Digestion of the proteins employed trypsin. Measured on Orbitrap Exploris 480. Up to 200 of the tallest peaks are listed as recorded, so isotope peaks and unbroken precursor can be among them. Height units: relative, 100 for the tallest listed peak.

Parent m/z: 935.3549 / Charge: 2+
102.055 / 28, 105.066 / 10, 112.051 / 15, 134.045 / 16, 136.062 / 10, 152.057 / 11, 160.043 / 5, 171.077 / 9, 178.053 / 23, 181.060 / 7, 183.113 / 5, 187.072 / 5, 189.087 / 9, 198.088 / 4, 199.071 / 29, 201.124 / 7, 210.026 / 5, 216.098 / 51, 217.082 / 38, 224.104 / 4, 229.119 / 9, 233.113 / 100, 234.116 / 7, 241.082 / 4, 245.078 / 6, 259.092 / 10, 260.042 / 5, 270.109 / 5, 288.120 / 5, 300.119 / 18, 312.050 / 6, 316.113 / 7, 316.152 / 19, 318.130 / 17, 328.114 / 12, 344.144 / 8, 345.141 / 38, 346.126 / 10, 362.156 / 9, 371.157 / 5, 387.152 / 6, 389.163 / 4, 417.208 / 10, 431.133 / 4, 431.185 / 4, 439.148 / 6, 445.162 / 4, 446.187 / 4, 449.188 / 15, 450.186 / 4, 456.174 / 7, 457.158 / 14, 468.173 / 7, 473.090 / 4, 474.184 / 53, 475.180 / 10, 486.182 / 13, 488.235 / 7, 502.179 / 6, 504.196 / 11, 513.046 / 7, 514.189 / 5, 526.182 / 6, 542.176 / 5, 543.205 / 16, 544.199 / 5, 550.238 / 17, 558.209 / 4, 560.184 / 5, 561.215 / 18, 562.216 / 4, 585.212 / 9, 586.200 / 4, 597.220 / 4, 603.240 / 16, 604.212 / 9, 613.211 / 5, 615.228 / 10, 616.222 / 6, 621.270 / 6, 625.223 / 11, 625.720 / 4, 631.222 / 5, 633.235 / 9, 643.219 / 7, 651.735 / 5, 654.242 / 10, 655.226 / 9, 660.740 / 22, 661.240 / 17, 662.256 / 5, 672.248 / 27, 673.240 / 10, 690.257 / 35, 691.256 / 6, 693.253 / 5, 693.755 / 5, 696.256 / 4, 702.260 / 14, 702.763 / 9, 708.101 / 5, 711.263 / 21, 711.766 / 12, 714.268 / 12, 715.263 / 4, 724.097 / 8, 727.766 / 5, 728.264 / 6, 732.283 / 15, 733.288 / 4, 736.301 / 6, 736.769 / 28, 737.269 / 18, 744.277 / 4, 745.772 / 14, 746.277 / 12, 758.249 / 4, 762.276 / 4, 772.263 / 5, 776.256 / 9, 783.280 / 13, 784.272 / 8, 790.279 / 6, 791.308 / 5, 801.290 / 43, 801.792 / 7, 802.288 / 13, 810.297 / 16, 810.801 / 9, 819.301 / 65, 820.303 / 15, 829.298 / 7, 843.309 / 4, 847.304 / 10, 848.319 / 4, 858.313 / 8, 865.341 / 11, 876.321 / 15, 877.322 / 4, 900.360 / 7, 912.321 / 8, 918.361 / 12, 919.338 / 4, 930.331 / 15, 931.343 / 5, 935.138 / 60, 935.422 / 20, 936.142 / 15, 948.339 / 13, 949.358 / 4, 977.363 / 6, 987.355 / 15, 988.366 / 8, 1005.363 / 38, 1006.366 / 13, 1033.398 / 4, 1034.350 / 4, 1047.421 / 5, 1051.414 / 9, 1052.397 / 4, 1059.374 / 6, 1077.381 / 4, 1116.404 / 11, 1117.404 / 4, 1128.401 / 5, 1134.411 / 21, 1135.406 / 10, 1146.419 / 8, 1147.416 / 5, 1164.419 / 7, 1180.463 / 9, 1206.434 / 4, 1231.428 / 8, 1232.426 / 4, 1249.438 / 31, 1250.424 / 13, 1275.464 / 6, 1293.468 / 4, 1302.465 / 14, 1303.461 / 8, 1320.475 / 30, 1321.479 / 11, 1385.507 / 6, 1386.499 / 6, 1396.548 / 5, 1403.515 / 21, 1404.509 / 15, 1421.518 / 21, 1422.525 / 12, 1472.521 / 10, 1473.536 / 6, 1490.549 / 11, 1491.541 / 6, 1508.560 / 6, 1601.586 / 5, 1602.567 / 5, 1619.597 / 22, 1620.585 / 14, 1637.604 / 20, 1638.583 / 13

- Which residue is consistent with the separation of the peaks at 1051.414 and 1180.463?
  Observed difference: 129.049. Matching residue: glutamate (E). Residue mass: 129.043.

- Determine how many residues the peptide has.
  17 residues in total.

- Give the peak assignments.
  134.045 (y1), 233.113 (y2), 362.156 (y3), 449.188 (y4), 550.238 (y5), 621.270 (y6), 736.301 (y7), 865.341 (y8), 1051.414 (y10), 1180.463 (y11), 216.098 (b2), 345.141 (b3), 474.184 (b4), 561.215 (b5), 690.257 (b6), 819.301 (b7), 876.321 (b8), 1005.363 (b9), 1134.411 (b10), 1249.438 (b11), 1320.475 (b12), 1421.518 (b13), 1508.560 (b14), 1637.604 (b15), 344.144 (y3-H2O), 1033.398 (y10-H2O), 198.088 (b2-H2O), 199.071 (b2-NH3), 328.114 (b3-NH3), 456.174 (b4-H2O), 457.158 (b4-NH3), 543.205 (b5-H2O), 672.248 (b6-H2O), 673.240 (b6-NH3), 801.290 (b7-H2O), 858.313 (b8-H2O), 987.355 (b9-H2O), 1116.404 (b10-H2O), 1231.428 (b11-H2O), 1302.465 (b12-H2O), 1403.515 (b13-H2O), 1490.549 (b14-H2O), 1619.597 (b15-H2O), 446.187 (a4), 791.308 (a7), 171.077 (TS-H2O internal), 187.072 (EG internal), 189.087 (TS internal), 201.124 (EV-CO internal), 217.082 (ES internal), 229.119 (EV internal), 241.082 (EE-H2O internal), 245.078 (ED internal), 259.092 (EE internal), 270.109 (DAT-H2O internal), 288.120 (DAT internal), 300.119 (TSE-H2O internal), 316.113 (EEG internal), 316.152 (SEV internal), 318.130 (TSE internal), 346.126 (EES internal), 387.152 (QEE internal), 102.055 (E immonium), 234.116 (y2 13C), 562.216 (b5 13C), 691.256 (b6 13C), 802.288 (b7-H2O 13C), 820.303 (b7 13C), 877.322 (b8 13C), 988.366 (b9-H2O 13C), 1006.366 (b9 13C), 1117.404 (b10-H2O 13C), 1135.406 (b10 13C), 1232.426 (b11-H2O 13C), 1303.461 (b12-H2O 13C), 1321.479 (b12 13C), 1404.509 (b13-H2O 13C), 1422.525 (b13 13C), 1491.541 (b14-H2O 13C)

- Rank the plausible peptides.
  SQEESEEGEEDATSEVD
Posterior probability: 99%
Other candidates: -